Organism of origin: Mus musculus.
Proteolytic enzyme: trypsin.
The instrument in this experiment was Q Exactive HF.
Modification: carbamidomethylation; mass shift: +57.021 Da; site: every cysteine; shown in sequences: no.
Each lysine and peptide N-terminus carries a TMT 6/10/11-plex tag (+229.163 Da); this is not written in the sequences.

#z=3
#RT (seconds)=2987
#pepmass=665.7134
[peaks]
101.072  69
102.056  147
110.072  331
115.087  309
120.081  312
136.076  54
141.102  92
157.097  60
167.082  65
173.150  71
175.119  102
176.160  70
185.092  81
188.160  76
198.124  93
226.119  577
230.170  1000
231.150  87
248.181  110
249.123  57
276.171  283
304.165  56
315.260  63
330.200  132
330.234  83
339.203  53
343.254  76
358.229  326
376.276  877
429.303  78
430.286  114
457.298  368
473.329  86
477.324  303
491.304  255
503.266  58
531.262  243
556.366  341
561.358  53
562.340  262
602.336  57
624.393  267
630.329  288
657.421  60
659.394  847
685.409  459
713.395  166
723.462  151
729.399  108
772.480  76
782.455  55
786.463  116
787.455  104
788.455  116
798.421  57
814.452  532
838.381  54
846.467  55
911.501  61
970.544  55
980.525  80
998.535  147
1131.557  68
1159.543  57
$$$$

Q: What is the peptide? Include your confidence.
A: {"QVVEEPSPQLPADK": "99%"}

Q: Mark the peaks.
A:
ion	m/z
immonium Q	101.072
immonium E	102.056
int. PS-CO	157.097
int. PS-H2O	167.082
int. PS	185.092
int. PQ-CO	198.124
int. PQ	226.119
tag ion	230.170
y4^2	330.200
a1	330.234
int. PQL	339.203
b1	358.229
y1	376.276
a2	429.303
b2	457.298
y2	491.304
b3	556.366
y3	562.340
y4	659.394
b4	685.409
y5	772.480
b5	814.452
b6	911.501
a7	970.544
b7-H2O	980.525
b7	998.535

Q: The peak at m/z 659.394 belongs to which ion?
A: m/z 659.394 is assigned as y4, that is, the last 4 residues (PADK), charge 1+.

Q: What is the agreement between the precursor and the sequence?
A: The computed m/z is 665.7103; the error is therefore +4.7 ppm.

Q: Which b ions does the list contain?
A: b1, b2, b3, b4, b5, b6 and b7.

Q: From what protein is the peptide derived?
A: Dual specificity mitogen-activated protein kinase kinase 6 (Map2k6, P70236), residues 269 to 282; it is shared, with other genes numbering 1.